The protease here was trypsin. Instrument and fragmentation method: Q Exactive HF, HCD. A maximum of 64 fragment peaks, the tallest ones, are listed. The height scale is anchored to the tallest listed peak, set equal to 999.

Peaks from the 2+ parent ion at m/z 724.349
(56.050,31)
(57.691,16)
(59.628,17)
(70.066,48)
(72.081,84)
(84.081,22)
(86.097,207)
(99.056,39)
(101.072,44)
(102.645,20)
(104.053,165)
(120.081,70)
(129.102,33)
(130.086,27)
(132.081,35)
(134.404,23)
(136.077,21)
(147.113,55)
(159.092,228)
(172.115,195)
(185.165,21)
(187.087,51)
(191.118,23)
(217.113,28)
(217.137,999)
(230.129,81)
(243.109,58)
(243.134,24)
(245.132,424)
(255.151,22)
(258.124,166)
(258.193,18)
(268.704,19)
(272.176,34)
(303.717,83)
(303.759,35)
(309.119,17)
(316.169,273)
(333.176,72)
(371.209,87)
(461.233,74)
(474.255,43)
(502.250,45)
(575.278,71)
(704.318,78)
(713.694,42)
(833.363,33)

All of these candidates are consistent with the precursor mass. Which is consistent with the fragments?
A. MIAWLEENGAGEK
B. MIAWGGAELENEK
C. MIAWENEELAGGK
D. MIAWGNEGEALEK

A (MIAWLEENGAGEK). b and y ions with a match: 9 for A, 4 for B, 4 for C and 4 for D.

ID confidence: almost certain
Ion assignments:
m/z 217.137: a2
m/z 245.132: b2
m/z 316.169: b3
m/z 159.092: W immonium
m/z 86.097: L/I immonium
m/z 258.124: int(AW)
m/z 104.053: M immonium
m/z 371.209: int(IAW)
m/z 230.129: int(AW-28)
m/z 704.318: y7
m/z 461.233: y5
m/z 333.176: y3
m/z 575.278: y6
m/z 243.109: int(NGA)
m/z 147.113: y1
m/z 502.250: b4
m/z 474.255: a4
m/z 833.363: y8
m/z 129.102: y1-18
m/z 130.086: y1-17
m/z 243.134: int(LE)
m/z 84.081: K-17 immonium